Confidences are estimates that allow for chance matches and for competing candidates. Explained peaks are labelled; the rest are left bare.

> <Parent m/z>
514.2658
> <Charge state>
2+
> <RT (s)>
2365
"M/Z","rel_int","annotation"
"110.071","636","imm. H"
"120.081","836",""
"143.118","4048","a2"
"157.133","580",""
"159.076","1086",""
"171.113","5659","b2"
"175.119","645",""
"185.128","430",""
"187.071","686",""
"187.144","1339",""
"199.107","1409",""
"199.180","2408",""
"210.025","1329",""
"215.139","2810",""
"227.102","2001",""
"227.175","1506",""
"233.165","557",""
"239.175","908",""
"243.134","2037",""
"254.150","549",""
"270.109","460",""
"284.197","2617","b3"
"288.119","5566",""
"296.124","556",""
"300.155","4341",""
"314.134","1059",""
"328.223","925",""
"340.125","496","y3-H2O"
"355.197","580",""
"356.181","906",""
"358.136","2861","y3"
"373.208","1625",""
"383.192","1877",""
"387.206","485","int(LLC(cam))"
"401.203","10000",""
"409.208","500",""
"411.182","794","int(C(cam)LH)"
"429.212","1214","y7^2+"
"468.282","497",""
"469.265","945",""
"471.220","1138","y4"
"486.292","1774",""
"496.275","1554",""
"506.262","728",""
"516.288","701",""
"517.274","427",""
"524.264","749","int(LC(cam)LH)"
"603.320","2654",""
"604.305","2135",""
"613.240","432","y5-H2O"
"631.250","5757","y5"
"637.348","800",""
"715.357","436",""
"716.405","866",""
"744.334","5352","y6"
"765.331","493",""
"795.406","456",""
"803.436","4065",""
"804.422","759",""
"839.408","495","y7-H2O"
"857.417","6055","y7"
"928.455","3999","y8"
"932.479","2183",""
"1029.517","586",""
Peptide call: VALLC(cam)LHSD - high
Modifications: carbamidomethylation on C5; Calculated mass: 1026.5168 Da; Mass error: +0.2 ppm; Intensity explained: 37%; Cleavages seen: 6 of 8; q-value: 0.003; Cleavage: one end was not made by the enzyme; Order taken from the database: H7-D9

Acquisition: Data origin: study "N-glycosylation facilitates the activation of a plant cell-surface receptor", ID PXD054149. Organism: Arabidopsis thaliana. Recorded for this sample: material: seedlings, MIK2-HA gel band; genotype: 35S::MIK2-HA overexpression; time: 2 weeks; medium: 1/2 MS plates; extract: anti-HA immunoprecipitation, in-gel trypsin digest. Proteins were subjected to digestion with trypsin. Instrument and fragmentation method: Orbitrap Fusion Lumos, HCD.